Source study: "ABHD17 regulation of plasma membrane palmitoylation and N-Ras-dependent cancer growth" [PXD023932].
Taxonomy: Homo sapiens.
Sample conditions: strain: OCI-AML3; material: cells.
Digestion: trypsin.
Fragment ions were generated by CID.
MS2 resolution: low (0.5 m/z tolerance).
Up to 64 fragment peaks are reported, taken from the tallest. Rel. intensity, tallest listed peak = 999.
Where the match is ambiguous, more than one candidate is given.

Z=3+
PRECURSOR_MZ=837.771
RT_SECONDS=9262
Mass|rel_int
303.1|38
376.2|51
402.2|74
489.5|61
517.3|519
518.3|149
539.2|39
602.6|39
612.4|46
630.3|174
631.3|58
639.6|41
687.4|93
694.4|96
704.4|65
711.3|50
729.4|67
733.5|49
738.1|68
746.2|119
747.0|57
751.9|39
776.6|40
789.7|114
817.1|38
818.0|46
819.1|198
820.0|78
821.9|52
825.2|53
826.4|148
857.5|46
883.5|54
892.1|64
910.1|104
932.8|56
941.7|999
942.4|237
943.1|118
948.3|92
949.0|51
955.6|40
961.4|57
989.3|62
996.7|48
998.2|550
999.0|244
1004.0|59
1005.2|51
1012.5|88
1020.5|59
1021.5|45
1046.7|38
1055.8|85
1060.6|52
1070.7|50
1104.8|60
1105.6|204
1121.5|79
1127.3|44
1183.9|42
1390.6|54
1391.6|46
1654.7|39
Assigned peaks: y2 (303.1), y3 (402.2), y4 (517.3), y5 (630.3), y6 (729.4), y7 (857.5), y8 (1020.5), y9 (1121.5), b4 (704.4), b11 (1390.6), b12++ (746.2), b13 (1654.7), b14++ (892.1), b15++ (941.7), b16++ (998.2), b17++ (1055.8), y5-H2O (612.4), y6-H2O (711.3), b13-H2O++ (819.1), b17-H2O++ (1046.7), y4 isotope (518.3), y5 isotope (631.3), y8 isotope (1021.5), b11 isotope (1391.6)
Top candidate: (+229.16)-ETMLSDGLNSLTYQVLDVQR
Chance of being right: 0.99
Mods: a TMT 6/10/11-plex tag on the N-terminus
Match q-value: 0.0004
Protein: Beta-1,4-galactosyltransferase 1 (B4GALT1, P15291)
Position in protein: 364-383
Organism: Homo sapiens
Measured neutral mass: 2510.291 Da
Order not shown by the fragments: E1-L4, S5-L11, Q19-R20